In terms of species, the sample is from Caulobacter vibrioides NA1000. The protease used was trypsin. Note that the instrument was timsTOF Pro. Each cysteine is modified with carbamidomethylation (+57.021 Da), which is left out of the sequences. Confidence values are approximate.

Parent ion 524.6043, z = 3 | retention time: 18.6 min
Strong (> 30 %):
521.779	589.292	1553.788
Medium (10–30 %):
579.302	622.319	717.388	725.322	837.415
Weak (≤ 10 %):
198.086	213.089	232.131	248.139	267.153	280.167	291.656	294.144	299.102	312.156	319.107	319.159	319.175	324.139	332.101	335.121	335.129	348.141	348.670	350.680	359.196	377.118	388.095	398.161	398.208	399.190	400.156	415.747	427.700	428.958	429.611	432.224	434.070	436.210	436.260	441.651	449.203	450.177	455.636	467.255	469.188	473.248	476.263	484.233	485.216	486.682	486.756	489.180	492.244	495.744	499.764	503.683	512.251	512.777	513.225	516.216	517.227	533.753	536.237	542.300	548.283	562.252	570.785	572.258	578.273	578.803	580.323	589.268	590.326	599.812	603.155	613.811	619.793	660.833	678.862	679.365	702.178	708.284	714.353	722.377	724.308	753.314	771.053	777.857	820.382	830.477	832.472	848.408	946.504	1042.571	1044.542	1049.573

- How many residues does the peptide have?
  Residues: 14.

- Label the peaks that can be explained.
  b2-H2O (198.086); int. PD (213.089); b3-NH3 (312.156); y6-NH3^2 (350.680); y6^2 (359.196); b4-H2O (398.208); b4-NH3 (399.190); y7^2 (415.747); y8^2 (473.248); y4 (492.244); b5-H2O (512.251); y9-H2O^2 (512.777); b5-NH3 (513.225); y9^2 (521.779); y5-NH3 (572.258); y10^2 (578.803); y10^2 M+1 (579.302); y5 (589.292); y11-NH3^2 (613.811); y11^2 (622.319); y12^2 (678.862); y12^2 M+1 (679.365); y6 (717.388); y13^2 (722.377); b7-NH3 (725.322); y7 (830.477); b8-H2O (837.415); y9 (1042.571)

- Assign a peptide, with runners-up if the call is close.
  QSISNPDLKPETSR (confident, 99%)

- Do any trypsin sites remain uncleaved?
  Count: 0.